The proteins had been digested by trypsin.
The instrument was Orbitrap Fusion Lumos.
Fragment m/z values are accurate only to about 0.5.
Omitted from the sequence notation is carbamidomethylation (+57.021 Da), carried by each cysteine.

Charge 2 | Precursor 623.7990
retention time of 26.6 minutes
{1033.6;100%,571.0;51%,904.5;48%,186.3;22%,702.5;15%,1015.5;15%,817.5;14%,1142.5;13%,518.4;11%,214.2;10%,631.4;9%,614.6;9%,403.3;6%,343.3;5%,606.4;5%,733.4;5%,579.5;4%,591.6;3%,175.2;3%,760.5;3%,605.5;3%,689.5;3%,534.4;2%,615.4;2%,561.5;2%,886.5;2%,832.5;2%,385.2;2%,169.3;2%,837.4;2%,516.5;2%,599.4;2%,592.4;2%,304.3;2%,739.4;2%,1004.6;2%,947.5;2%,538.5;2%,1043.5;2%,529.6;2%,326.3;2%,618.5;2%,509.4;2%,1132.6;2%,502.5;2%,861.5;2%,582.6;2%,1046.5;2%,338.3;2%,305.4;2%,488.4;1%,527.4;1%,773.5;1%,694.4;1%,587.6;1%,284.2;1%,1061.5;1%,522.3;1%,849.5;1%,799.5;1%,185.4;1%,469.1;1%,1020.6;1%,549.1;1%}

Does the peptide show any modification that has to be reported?
No, none.

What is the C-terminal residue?
Arginine, symbol R.

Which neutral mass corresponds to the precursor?
Applying (m/z − 1.00728) × 2 yields 1245.583 Da.

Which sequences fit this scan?
NVESDAIDVER
Conf.: 99%

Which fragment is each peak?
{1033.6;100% [y9],571.0;51% [unassigned],904.5;48% [y8],186.3;22% [a2],702.5;15% [y6],1015.5;15% [y9-H2O],817.5;14% [y7],1142.5;13% [unassigned],518.4;11% [y4],214.2;10% [b2],631.4;9% [y5],614.6;9% [unassigned],403.3;6% [y3],343.3;5% [b3],606.4;5% [unassigned],733.4;5% [unassigned],579.5;4% [unassigned],591.6;3% [unassigned],175.2;3% [y1],760.5;3% [unassigned],605.5;3% [unassigned],689.5;3% [unassigned],534.4;2% [unassigned],615.4;2% [unassigned],561.5;2% [unassigned],886.5;2% [y8-H2O],832.5;2% [unassigned],385.2;2% [y3-H2O],169.3;2% [unassigned],837.4;2% [unassigned],516.5;2% [unassigned],599.4;2% [unassigned],592.4;2% [unassigned],304.3;2% [unassigned],739.4;2% [unassigned],1004.6;2% [unassigned],947.5;2% [unassigned],538.5;2% [unassigned],1043.5;2% [unassigned],529.6;2% [unassigned],326.3;2% [unassigned],618.5;2% [unassigned],509.4;2% [unassigned],1132.6;2% [unassigned],502.5;2% [unassigned],861.5;2% [unassigned],582.6;2% [unassigned],1046.5;2% [unassigned],338.3;2% [unassigned],305.4;2% [unassigned],488.4;1% [unassigned],527.4;1% [unassigned],773.5;1% [unassigned],694.4;1% [unassigned],587.6;1% [unassigned],284.2;1% [unassigned],1061.5;1% [unassigned],522.3;1% [unassigned],849.5;1% [unassigned],799.5;1% [unassigned],185.4;1% [unassigned],469.1;1% [unassigned],1020.6;1% [unassigned],549.1;1% [unassigned]}